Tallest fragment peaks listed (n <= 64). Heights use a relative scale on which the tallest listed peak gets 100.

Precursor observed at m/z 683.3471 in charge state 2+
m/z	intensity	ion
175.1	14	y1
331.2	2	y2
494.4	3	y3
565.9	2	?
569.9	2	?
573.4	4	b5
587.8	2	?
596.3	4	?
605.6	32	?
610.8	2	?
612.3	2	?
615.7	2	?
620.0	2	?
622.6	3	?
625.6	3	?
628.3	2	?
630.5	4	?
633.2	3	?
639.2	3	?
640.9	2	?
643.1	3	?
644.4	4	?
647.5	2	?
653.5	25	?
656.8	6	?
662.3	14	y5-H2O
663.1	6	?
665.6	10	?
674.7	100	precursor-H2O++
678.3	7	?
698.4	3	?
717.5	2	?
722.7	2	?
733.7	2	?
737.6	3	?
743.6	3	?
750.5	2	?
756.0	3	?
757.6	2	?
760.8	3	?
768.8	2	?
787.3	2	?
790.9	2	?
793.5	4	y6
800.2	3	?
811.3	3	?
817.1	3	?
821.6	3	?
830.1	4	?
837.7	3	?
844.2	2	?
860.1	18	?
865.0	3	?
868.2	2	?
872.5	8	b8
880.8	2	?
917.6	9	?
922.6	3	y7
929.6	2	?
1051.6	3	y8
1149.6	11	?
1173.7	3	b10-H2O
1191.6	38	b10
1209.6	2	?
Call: ASREEIGEYRR
Chance of being right: 99%
Close rivals: none found
Molecular formula: C56H92N20O20
Calculated mass: 1364.6797 Da
Mass error: -0.0 ppm
Bonds covered: 6 of 10
From protein: Alpha-internexin (INA, A0A6J0TDK1)
Residues: 289-299
Organism: Pogona vitticeps
Neutral mass: 1364.680 Da
Order not shown by the fragments: A1-R3, I6-E8

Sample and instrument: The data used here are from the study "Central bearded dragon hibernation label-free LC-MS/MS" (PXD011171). This one is from Pogona vitticeps. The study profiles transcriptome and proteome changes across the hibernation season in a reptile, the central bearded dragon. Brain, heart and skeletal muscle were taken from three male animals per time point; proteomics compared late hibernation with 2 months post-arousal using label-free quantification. Proteins were proteolysed with trypsin. Tandem mass spectra were obtained on Orbitrap Fusion Lumos. Fragment masses are of low resolution, good to about 0.5 m/z.